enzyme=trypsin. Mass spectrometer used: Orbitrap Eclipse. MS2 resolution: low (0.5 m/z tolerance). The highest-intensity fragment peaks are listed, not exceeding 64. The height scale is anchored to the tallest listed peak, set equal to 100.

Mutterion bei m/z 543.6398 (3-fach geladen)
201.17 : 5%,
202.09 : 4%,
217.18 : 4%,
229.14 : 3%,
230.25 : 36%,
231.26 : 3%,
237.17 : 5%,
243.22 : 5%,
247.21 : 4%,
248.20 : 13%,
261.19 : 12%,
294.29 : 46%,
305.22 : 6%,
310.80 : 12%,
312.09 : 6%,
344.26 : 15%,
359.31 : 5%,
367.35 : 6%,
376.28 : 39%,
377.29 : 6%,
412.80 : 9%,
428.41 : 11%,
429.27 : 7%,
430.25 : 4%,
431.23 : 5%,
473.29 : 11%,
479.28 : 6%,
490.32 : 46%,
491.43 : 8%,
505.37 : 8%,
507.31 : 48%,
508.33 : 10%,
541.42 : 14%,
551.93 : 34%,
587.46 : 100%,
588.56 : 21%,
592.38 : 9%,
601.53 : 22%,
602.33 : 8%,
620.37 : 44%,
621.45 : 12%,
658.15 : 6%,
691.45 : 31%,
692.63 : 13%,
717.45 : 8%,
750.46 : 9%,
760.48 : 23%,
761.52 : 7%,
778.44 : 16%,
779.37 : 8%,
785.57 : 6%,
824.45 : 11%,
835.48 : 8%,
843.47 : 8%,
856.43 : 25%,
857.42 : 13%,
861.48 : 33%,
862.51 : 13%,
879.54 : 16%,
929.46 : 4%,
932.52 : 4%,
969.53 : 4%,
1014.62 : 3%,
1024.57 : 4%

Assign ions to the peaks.
mz,ion
294.29,y3^2
310.80,b3^2
344.26,b1
359.31,y1-17
376.28,y1
377.29,y1 13C
431.23,b6-18^2
473.29,y2-17
479.28,a2
490.32,y2
491.43,y2 13C
505.37,y7^2
507.31,b2
508.33,b2 13C
587.46,y3
588.56,y3 13C
592.38,a3
620.37,b3
621.45,b3 13C
691.45,b4
692.63,b4 13C
750.46,y4
760.48,b5-18
761.52,b5-18 13C
778.44,b5
779.37,b5 13C
861.48,b6-18
862.51,b6-18 13C
879.54,b6
1024.57,b7-18

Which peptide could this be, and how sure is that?
[+229.1629]-NYLASTYPNK[+229.1629], probability 99%

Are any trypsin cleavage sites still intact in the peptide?
No missed sites.

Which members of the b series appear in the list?
b1, b2, b3, b4, b5 and b6.